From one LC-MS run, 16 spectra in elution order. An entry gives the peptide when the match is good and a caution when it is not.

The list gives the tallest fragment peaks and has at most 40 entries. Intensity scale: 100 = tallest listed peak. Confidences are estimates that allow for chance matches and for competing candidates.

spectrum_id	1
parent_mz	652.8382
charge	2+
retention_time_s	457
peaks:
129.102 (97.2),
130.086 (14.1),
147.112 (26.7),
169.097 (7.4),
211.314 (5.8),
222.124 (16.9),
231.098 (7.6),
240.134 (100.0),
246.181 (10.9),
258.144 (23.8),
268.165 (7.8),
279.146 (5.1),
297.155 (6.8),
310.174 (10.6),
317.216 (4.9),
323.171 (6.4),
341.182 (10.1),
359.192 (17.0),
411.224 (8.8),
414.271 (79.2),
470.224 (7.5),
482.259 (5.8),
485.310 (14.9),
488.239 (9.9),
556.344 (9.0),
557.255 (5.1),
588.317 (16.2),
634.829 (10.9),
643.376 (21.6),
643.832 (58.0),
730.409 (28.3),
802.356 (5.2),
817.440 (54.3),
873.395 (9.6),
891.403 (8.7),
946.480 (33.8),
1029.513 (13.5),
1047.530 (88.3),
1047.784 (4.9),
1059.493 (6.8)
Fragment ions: 147.11 (y1 +K) | 246.18 (y2 +V) | 317.22 (y3 +A) | 414.27 (y4 +P) | 485.31 (y5 +A) | 556.34 (y6 +A) | 643.38 (y7 +S) | 730.41 (y8 +S) | 817.44 (y9 +S) | 946.48 (y10 +E) | 1047.53 (y11 +T) | 588.32 (y12^2 +K) | 258.14 (b2 +EK) | 359.19 (b3 +T) | 488.24 (b4 +E) | 891.40 (b9) | 1059.49 (b11 +PA) | 129.10 (y1-H2O) | 130.09 (y1-NH3) | 1029.51 (y11-H2O) | 240.13 (b2-H2O) | 341.18 (b3-H2O) | 470.22 (b4-H2O) | 557.26 (b5-H2O) | 802.36 (b8-H2O) | 873.40 (b9-H2O) | 643.83 (prec-H2O^2) | 169.10 (int(AP)) | 231.10 (int(TE)) | 268.17 (int(PAV))
Peptide: EKTESSSAAPAVK
How sure: secure

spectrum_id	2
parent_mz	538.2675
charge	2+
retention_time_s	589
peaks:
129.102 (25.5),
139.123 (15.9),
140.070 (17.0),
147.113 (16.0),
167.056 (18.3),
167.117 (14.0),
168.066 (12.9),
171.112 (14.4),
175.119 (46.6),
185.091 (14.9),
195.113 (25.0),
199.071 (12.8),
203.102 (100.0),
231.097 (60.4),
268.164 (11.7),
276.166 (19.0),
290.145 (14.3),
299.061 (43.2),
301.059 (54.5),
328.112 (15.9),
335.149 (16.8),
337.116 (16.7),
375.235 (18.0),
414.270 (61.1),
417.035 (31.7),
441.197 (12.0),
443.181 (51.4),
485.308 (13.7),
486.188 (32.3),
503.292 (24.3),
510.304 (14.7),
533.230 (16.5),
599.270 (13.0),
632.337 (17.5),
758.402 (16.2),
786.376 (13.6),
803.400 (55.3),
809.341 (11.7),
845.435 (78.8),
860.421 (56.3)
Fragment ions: 147.11 (y1 +K) | 414.27 (y4 +PAV) | 485.31 (y5 +A) | 758.40 (y8 +S(fo)SA) | 845.44 (y9 +S) | 231.10 (b2 +TE) | 129.10 (y1-H2O) | 203.10 (a2) | 268.16 (int(PAV))
Peptide: TESS(fo)SAAPAVK
How sure: uncertain
Other contenders: TESSS(fo)AAPAVK, uncertain; TES(fo)SSAAPAVK, outside chance
The fragments leave the site open.

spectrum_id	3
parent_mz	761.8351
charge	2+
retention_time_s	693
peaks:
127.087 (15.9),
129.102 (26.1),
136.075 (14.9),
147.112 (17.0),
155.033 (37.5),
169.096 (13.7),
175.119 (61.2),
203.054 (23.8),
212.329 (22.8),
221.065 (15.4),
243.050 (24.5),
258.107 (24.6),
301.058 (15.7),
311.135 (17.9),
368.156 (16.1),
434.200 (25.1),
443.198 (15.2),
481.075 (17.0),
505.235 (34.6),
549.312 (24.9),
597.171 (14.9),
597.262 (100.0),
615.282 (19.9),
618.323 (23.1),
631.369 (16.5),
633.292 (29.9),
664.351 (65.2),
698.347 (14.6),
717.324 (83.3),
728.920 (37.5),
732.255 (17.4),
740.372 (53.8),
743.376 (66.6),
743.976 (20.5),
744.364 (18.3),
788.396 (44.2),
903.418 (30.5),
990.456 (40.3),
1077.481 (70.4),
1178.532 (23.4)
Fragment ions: 175.12 (y1 +R) | 434.20 (y4 +SGD) | 505.24 (y5 +A) | 788.40 (y8 +PSV) | 903.42 (y9 +S(fo)) | 990.46 (y10 +S) | 1077.48 (y11 +S) | 1178.53 (y12 +T) | 633.29 (y13^2 +S) | 258.11 (b3 +AAD) | 443.20 (y9-H2O^2) | 717.32 (y15-H2O^2)
Peptide: AADSTSSS(fo)PSVASGDR
How sure: probable

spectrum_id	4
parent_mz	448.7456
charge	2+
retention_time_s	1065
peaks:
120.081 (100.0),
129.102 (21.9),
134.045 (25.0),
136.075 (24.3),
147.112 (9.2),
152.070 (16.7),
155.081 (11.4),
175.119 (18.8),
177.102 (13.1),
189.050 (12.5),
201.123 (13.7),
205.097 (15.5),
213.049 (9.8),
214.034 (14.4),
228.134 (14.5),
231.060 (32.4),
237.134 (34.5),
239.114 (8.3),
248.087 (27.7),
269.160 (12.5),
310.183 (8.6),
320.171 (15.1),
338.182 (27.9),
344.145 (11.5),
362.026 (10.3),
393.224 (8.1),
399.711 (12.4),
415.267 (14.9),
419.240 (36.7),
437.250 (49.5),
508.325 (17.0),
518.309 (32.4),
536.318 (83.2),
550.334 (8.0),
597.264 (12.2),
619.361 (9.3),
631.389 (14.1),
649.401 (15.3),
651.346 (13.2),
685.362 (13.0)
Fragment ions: 134.05 (y1 +D) | 248.09 (y2 +N) | 237.13 (b2 +VH) | 338.18 (b3 +T) | 437.25 (b4 +V) | 536.32 (b5 +V) | 649.40 (b6 +L) | 231.06 (y2-NH3) | 344.15 (y3-NH3) | 320.17 (b3-H2O) | 419.24 (b4-H2O) | 518.31 (b5-H2O) | 631.39 (b6-H2O) | 310.18 (a3) | 508.33 (a5) | 201.12 (int(TV)) | 228.13 (int(LN)) | 239.11 (int(HT))
Peptide: VHTVVLND
How sure: secure

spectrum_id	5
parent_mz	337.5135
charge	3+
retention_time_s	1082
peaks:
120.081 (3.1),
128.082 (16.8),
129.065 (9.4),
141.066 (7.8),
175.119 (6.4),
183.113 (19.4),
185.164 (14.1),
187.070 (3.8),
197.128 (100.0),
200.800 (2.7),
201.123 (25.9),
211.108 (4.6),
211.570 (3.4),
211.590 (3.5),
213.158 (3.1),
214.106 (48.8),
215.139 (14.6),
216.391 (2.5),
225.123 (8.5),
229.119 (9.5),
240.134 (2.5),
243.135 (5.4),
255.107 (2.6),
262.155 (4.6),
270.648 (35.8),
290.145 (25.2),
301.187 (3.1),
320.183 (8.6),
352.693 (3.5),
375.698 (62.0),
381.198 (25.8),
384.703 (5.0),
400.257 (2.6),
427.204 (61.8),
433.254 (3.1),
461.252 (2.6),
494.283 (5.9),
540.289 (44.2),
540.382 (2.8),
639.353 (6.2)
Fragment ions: 175.12 (y1 +R) | 290.15 (y2 +S(fo)) | 427.20 (y3 +H) | 214.11 (y3^2) | 540.29 (y4 +I) | 270.65 (y4^2) | 639.35 (y5 +V) | 320.18 (y5^2) | 384.70 (y6^2 +E) | 243.14 (b2 +EL) | 375.70 (y6-H2O^2) | 225.12 (b2-H2O) | 215.14 (a2) | 185.16 (int(VI-CO)) | 201.12 (int(EV-CO)) | 211.11 (int(EV-H2O)) | 213.16 (int(VI)) | 229.12 (int(EV))
Peptide: ELEVIHS(fo)R
How sure: probable

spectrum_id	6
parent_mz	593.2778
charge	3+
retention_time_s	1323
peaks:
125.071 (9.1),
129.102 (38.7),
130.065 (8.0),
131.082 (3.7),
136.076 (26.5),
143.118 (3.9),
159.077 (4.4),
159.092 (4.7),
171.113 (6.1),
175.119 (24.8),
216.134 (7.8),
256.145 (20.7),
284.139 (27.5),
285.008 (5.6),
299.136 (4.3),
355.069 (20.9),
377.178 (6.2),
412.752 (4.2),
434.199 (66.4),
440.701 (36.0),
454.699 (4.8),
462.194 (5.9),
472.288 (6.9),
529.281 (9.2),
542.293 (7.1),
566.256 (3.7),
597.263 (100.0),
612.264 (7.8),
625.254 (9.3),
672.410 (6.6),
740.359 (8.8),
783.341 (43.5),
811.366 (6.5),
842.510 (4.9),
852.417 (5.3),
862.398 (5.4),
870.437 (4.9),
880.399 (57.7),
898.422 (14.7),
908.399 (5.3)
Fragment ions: 175.12 (y1 +R) | 377.18 (y3 +SD) | 434.20 (y4 +G) | 597.26 (y5 +Y) | 299.14 (y5^2) | 783.34 (y6 +W) | 880.40 (y7 +P) | 440.70 (y7^2) | 159.08 (b2 +AS) | 542.29 (b6) | 898.42 (b10) | 131.08 (a2) | 870.44 (a10) | 216.13 (int(SK)) | 256.15 (int(PW-CO)) | 284.14 (int(PW)) | 136.08 (immonium Y) | 159.09 (immonium W)
Peptide: ASKPTGPSGS(fo)PWYGSDR
How sure: uncertain
Other contenders: ASKPTGPS(fo)GSPWYGSDR, uncertain
The fragments leave the site open.

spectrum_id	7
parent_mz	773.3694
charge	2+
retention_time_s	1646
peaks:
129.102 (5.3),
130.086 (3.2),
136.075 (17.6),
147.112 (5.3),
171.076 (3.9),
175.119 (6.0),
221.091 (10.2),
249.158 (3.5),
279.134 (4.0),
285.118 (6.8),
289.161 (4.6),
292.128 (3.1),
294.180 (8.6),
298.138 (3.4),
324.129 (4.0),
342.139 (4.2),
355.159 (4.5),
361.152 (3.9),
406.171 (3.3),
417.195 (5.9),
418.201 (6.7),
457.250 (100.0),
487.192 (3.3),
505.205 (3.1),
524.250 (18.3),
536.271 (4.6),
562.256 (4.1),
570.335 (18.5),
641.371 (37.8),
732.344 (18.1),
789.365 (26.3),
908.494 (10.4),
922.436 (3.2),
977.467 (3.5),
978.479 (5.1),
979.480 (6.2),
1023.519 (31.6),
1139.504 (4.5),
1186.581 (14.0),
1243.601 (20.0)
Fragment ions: 175.12 (y1 +R) | 289.16 (y3 +GG) | 457.25 (y5 +PA) | 570.34 (y6 +L) | 641.37 (y7 +A) | 908.49 (y10 +N(-nh3)AV) | 1023.52 (y11 +D) | 1186.58 (y12 +Y) | 1243.60 (y13 +G) | 285.12 (b4-H2O) | 342.14 (b5-H2O) | 505.21 (b6-H2O) | 221.09 (int(GY)) | 136.08 (immonium Y)
Peptide: GGSTGYDN(-nh3)AVALPAGGR
How sure: favoured

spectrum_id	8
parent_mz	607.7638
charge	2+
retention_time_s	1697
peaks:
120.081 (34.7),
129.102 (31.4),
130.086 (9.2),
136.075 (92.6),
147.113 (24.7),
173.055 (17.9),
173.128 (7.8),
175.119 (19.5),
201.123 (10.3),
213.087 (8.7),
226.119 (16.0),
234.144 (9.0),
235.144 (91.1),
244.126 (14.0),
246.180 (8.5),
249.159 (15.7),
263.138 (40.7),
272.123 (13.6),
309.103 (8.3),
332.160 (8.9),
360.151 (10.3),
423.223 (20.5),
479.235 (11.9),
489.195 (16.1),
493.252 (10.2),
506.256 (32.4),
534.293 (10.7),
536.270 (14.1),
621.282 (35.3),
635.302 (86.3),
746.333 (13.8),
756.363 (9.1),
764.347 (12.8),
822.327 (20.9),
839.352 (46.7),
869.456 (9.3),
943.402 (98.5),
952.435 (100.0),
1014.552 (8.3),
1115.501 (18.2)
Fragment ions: none made
Peptide: no peptide assigned

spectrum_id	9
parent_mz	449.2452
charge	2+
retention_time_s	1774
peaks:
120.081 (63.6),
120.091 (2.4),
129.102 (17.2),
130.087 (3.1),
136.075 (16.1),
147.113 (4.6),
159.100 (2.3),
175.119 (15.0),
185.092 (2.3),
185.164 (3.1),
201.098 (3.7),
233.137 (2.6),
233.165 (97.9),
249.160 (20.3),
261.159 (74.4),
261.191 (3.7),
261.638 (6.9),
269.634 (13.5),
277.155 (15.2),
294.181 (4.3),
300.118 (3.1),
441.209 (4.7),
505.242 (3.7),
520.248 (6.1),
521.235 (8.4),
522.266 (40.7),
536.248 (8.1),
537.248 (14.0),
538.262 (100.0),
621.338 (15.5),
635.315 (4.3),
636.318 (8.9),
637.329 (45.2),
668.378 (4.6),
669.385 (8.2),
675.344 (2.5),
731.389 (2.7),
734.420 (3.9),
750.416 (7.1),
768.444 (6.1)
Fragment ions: 175.12 (y1 +R) | 538.26 (y4 +P(ox)SY) | 269.63 (y4^2) | 637.33 (y5 +V) | 750.42 (y6 +L) | 261.16 (b2 +FL) | 520.25 (y4-H2O) | 521.24 (y4-NH3) | 233.17 (a2) | 120.08 (immonium F) | 136.08 (immonium Y)
Peptide: FLVP(ox)SYR
How sure: outside chance

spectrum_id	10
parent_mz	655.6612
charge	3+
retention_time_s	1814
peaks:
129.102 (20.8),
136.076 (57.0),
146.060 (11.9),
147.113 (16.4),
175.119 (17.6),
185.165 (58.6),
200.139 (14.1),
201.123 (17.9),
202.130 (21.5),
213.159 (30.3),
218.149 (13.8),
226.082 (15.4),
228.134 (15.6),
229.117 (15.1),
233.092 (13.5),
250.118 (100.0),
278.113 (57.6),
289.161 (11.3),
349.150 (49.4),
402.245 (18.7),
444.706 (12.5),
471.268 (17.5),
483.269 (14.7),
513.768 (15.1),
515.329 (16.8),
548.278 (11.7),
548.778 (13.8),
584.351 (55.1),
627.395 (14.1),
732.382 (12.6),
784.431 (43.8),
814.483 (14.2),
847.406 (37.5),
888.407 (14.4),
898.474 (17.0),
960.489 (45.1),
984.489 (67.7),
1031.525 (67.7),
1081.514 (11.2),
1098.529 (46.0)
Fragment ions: 147.11 (y1 +K) | 471.27 (b5) | 584.35 (b6 +L) | 784.43 (b8 +AE) | 898.47 (b9 +N) | 513.77 (b10^2 +Q) | 129.10 (y1-H2O) | 548.28 (b11-H2O^2) | 548.78 (b11-NH3^2)
Peptide: RVSAGLAENQSLSEAW(diox)SK
How sure: outside chance

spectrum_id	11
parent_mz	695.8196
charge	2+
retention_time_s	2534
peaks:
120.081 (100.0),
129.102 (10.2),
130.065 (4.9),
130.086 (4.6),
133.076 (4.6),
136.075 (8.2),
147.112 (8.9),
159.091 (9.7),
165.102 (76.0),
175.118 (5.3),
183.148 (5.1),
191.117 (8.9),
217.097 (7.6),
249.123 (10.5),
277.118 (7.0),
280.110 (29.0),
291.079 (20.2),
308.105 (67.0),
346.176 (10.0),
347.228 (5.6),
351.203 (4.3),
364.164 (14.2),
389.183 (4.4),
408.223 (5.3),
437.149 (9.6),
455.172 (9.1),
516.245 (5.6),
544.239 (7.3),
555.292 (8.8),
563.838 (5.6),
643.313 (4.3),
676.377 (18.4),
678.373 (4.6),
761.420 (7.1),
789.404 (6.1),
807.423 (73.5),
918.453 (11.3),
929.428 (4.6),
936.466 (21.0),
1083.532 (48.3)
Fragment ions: 147.11 (y1 +K) | 347.23 (y3 +TV) | 807.42 (y7) | 936.47 (y8 +E) | 1083.53 (y9 +F) | 308.11 (b2 +FC(cam)) | 455.17 (b3 +F) | 129.10 (y1-H2O) | 130.09 (y1-NH3) | 918.45 (y8-H2O) | 280.11 (a2) | 249.12 (int(FT)) | 277.12 (int(FE)) | 437.15 (int(C(cam)FE)) | 120.08 (immonium F)
Peptide: FC(cam)FEPTS(fo)FTVK
How sure: favoured
Other contenders: FC(cam)FEPT(fo)SFTVK, outside chance
The fragments leave the site open.

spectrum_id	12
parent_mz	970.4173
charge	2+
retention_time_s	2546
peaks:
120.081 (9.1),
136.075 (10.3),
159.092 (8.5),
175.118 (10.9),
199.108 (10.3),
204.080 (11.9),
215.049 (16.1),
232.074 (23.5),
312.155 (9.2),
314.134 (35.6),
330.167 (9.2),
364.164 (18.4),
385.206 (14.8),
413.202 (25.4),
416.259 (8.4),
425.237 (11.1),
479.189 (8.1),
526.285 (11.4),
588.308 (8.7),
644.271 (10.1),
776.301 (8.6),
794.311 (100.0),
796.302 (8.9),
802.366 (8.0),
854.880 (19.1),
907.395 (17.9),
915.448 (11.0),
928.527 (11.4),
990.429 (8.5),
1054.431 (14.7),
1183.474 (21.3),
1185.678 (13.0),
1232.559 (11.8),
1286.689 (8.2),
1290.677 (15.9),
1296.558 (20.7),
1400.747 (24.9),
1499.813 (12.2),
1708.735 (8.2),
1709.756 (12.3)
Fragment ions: 364.16 (y3 +GC(cam)K) | 479.19 (y4 +D) | 794.31 (y6 +PW(diox)) | 907.40 (y7 +I) | 1054.43 (y8 +M(ox)) | 1183.47 (y9 +E) | 1296.56 (y10 +L) | 854.88 (y14^2) | 232.07 (b2 +AC(cam)) | 644.27 (b6) | 776.30 (y6-H2O) | 990.43 (y8-CH4SO) | 1232.56 (y10-CH4SO) | 204.08 (a2) | 199.11 (int(PT)) | 314.13 (int(PTD)) | 413.20 (int(PTDV)) | 526.29 (int(PTDVL)) | 159.09 (immonium W)
Peptide: AC(cam)PTDVLEM(ox)IPW(diox)DGC(cam)K
How sure: probable

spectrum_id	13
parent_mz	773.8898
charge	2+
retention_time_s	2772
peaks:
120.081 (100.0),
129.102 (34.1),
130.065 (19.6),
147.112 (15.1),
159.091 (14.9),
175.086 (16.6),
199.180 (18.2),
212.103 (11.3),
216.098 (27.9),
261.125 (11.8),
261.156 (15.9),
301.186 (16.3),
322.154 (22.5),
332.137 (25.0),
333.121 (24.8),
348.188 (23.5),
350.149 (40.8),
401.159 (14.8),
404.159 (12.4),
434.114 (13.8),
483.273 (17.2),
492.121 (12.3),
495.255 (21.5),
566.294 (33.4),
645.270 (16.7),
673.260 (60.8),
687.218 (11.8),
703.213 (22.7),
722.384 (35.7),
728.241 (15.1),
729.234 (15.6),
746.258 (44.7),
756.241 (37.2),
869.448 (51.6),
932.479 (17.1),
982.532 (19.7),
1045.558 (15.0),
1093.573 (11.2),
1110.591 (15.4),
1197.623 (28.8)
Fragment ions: 147.11 (y1 +K) | 261.16 (y2 +N) | 348.19 (y3 +S) | 495.26 (y4 +F) | 566.29 (y5 +A) | 722.38 (y7 +GV) | 869.45 (y8 +F) | 982.53 (y9 +I) | 1110.59 (y10 +Q) | 1197.62 (y11 +S) | 350.15 (b2 +FW(ox)) | 129.10 (y1-H2O) | 1093.57 (y10-NH3) | 332.14 (b2-H2O) | 322.15 (a2) | 216.10 (int(SQ)) | 120.08 (immonium F) | 159.09 (immonium W)
Peptide: FW(ox)SQIFGVAFSNK
How sure: favoured

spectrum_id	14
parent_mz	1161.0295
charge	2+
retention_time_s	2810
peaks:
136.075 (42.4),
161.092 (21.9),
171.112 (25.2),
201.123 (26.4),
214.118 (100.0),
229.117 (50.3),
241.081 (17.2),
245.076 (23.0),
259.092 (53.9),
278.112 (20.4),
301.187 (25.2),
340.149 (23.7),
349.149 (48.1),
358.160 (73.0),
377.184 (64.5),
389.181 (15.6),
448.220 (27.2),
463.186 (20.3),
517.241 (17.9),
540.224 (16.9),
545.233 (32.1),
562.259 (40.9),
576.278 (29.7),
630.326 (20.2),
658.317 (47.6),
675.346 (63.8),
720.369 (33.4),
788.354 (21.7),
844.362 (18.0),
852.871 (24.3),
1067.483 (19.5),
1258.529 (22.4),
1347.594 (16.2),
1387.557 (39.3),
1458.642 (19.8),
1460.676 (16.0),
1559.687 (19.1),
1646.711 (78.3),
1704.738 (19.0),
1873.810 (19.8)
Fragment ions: none made
Peptide: unidentified

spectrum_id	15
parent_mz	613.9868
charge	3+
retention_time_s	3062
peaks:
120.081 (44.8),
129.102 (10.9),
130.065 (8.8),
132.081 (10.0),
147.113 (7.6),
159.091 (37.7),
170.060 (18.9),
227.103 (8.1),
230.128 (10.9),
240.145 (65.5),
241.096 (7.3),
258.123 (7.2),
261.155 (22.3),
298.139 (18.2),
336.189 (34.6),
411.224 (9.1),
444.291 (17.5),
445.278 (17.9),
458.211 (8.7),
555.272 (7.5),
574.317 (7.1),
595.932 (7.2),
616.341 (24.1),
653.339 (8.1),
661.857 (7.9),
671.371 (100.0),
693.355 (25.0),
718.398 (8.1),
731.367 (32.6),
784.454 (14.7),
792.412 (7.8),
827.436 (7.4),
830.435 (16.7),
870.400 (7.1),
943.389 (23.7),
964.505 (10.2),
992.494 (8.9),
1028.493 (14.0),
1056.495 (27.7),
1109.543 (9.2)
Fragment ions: none made
Peptide: unassigned

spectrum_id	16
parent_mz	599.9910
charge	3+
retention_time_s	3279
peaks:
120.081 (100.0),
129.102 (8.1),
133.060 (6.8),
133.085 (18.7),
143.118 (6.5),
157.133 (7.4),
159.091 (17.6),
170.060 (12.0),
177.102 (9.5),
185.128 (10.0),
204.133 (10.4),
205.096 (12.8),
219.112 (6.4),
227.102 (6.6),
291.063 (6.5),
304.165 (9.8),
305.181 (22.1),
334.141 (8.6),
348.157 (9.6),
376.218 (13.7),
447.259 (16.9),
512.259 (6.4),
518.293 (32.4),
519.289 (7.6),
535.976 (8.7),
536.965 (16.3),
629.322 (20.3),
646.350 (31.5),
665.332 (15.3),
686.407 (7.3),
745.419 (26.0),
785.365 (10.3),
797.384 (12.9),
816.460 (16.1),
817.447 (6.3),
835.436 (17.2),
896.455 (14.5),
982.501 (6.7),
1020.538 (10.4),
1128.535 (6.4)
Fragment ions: 204.13 (y2 +GK) | 305.18 (y3 +T) | 376.22 (y4 +A) | 447.26 (y5 +A) | 518.29 (y6 +A) | 646.35 (y7 +Q) | 745.42 (y8 +V) | 816.46 (y9 +A) | 1020.54 (y11 +GF) | 185.13 (b2 +LA) | 348.16 (b3 +M(diox)) | 665.33 (b6 +VAF) | 835.44 (b8 +LG) | 982.50 (b9 +F) | 129.10 (y1-H2O) | 629.32 (y7-NH3) | 157.13 (a2) | 177.10 (int(GF-CO)) | 205.10 (int(GF)) | 219.11 (int(AF)) | 334.14 (int(AM(diox)V)) | 120.08 (immonium F)
Peptide: LAM(diox)VAFLGFAVQAAATGK
How sure: probable

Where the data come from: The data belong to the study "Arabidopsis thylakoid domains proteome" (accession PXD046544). The analysed material came from Arabidopsis thaliana. Recorded for this sample: strain: Col-0; genotype: wild type; material: thylakoid grana fraction. Protease used: trypsin. Spectra from Q Exactive, fragmentation method HCD.